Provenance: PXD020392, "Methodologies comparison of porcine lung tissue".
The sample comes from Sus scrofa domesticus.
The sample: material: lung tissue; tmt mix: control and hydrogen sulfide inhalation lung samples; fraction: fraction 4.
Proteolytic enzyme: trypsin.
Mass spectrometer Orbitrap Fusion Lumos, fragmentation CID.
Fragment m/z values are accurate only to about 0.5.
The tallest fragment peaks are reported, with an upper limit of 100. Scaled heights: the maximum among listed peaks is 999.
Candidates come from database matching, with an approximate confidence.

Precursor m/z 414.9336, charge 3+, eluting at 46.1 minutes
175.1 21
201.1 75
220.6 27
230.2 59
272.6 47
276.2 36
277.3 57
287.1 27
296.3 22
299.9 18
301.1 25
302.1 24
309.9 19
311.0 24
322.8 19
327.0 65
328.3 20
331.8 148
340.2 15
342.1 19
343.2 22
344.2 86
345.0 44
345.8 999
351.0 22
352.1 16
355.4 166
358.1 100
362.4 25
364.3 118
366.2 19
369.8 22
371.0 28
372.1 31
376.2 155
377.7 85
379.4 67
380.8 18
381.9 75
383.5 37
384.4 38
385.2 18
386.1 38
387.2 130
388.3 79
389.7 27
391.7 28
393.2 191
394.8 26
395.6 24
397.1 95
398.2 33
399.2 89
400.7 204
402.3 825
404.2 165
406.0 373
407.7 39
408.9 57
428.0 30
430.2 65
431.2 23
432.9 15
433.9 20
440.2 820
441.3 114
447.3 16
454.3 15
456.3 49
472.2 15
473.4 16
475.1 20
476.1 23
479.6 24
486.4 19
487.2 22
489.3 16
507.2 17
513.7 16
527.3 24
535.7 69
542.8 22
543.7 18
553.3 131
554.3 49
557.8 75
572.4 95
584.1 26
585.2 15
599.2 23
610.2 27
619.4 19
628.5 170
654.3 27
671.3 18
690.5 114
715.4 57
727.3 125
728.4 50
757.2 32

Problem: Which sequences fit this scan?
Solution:
1. [+229.1629]-IIPHLPAPR	95%

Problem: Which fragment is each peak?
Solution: {"175.1": "y1", "345.8": "y6 2+ or b4 2+", "393.2": "b5-H2O 2+", "402.3": "b5 2+", "440.2": "y4", "441.3": "y4 isotope", "456.3": "b2", "553.3": "y5 or b3", "690.5": "b4 or y6"}

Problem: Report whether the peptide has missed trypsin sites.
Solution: There are none.

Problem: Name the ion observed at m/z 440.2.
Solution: The signal at m/z 440.2 corresponds to y4, namely the last 4 residues (PAPR), charge 1+.